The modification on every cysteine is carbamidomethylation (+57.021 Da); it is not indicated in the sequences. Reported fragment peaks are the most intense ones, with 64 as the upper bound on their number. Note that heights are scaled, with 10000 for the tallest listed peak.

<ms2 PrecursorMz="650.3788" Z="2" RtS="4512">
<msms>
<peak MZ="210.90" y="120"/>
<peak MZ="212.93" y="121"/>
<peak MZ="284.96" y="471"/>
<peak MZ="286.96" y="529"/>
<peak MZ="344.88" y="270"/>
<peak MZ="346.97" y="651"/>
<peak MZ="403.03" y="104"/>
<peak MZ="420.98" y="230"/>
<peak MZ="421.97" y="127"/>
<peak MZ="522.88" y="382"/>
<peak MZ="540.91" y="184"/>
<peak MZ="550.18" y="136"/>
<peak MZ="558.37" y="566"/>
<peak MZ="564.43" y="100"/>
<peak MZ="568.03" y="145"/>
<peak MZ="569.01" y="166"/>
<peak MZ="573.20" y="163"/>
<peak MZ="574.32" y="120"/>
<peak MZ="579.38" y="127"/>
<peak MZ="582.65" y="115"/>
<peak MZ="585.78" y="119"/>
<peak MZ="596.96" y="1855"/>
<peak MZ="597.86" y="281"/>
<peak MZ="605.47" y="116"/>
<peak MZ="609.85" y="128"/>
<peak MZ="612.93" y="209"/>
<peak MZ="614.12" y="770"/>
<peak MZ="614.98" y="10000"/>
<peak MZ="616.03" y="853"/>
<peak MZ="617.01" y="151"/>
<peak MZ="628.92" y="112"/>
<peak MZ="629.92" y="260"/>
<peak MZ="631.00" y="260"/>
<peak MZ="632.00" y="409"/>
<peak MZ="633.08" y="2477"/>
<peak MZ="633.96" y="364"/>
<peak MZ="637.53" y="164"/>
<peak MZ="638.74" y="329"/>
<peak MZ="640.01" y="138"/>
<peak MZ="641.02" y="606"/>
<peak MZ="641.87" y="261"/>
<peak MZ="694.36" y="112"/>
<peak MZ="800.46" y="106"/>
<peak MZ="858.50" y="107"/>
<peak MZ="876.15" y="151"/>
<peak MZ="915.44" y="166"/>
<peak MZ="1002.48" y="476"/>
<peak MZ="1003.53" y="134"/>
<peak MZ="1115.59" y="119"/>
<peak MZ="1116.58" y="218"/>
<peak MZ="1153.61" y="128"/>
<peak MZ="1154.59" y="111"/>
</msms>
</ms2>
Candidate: LALSDNIAELLK (very high)
Elemental formula: C58H102N14O19; Explained intensity: 15%; Bond coverage: 3 of 11; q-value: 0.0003; Measured neutral mass: 1298.743 Da; Order not fixed by the main ion series: L1-A2, S4-N6, I7-K12
Peak assignments: {"y9+": 1002.48, "y10++": 558.37, "b6+": 614.12, "b6-NH3+": 596.96, "b6-NH3+ isotope": 597.86, "y9+ isotope": 1003.53}

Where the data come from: For digestion, trypsin was used. Fragmentation was done with CID. The fragment scans are low resolution (about ±0.5 m/z).